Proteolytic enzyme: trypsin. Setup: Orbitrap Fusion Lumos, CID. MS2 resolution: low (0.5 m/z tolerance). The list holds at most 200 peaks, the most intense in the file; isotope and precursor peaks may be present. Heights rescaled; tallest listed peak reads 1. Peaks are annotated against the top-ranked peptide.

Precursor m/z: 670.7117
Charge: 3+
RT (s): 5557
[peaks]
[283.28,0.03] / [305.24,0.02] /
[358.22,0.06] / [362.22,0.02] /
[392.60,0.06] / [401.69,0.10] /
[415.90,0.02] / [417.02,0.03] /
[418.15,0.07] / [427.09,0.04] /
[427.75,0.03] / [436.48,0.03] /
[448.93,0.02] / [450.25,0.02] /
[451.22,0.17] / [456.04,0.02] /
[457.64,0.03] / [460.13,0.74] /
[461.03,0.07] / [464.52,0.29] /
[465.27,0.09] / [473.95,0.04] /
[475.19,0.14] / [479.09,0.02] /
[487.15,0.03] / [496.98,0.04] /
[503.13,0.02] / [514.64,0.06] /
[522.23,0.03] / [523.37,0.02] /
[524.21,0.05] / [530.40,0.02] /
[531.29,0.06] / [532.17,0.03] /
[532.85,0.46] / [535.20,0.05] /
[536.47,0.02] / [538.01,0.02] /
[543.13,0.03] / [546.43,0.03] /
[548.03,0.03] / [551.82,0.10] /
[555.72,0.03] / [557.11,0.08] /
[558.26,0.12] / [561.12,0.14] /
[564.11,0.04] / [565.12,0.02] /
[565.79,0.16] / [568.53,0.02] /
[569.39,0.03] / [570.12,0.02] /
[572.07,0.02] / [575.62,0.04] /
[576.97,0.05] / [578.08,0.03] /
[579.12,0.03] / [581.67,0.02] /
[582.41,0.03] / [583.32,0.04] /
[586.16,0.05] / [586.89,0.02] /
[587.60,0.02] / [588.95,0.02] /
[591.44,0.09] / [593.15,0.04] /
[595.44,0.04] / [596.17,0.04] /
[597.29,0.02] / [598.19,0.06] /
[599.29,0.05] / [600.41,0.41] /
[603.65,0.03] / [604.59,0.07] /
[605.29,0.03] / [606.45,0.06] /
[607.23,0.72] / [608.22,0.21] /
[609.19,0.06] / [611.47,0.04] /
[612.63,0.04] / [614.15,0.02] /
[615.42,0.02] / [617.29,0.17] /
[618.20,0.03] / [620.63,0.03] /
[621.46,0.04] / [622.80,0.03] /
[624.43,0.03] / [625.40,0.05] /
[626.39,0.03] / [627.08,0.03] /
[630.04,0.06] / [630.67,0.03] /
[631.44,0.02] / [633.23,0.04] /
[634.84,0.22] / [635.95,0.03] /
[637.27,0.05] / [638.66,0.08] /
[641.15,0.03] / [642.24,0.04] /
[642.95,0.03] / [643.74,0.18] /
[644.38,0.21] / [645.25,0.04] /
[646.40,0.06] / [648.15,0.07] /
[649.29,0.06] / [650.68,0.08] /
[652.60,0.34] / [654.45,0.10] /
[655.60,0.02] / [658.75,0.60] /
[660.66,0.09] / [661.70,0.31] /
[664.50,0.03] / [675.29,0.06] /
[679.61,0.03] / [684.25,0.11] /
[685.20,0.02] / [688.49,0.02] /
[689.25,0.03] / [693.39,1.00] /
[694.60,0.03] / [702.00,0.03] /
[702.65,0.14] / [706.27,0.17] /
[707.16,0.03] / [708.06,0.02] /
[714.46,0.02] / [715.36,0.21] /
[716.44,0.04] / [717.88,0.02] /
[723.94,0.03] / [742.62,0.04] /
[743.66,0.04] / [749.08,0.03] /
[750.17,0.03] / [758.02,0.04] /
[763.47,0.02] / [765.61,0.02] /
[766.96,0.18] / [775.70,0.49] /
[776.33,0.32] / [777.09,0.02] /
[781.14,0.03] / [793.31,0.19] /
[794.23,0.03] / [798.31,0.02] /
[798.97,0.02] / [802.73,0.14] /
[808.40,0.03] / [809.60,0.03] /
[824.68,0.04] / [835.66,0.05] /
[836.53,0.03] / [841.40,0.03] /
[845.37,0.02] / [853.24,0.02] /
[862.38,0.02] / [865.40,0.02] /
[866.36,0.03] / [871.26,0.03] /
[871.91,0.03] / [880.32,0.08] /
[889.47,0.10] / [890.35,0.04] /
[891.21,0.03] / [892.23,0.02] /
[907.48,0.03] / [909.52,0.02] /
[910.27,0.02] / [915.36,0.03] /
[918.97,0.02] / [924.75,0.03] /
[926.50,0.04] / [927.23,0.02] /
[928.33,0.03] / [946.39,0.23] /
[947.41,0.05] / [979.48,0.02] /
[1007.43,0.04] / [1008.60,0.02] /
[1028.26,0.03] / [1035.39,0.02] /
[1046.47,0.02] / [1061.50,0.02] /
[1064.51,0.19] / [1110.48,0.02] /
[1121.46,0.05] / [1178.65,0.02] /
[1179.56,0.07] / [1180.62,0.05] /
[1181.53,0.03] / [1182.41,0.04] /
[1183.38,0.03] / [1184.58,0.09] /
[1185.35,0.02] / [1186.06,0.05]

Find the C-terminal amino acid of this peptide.
That is arginine (R).

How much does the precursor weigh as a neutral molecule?
2009.113 Da, the result of (m/z minus 1.00728) times 3.

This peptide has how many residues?
It has 17 residues.

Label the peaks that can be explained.
y4 = 460.13, y5 = 607.23, y6 = 706.27, y7 = 793.31, y8 = 880.32, y10 = 1064.51, y10(2+) = 532.85, y11 = 1121.46, y11(2+) = 561.12, y14(2+) = 684.25, b1 = 418.15, b2 = 531.29, b3 = 644.38, b4 = 715.36, b5(2+) = 401.69, b6 = 889.47, b7 = 946.39, b9(2+) = 565.79, b11(2+) = 652.60, b12(2+) = 702.65, b13(2+) = 775.70, y9-H2O(2+) = 475.19, b10-H2O(2+) = 600.41, b11-H2O(2+) = 643.74, b12-H2O(2+) = 693.39, b13-H2O(2+) = 766.96, y4 isotope = 461.03, b2 isotope = 532.17, y5 isotope = 608.22, b3 isotope = 645.25, y6 isotope = 707.16, b4 isotope = 716.44, y7 isotope = 794.23, b6 isotope = 890.35, b7 isotope = 947.41

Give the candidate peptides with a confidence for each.
[TMTpro]-ILIASSGPSSSVFPTSR
Confidence in the match: 99%

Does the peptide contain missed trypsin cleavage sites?
The peptide contains none.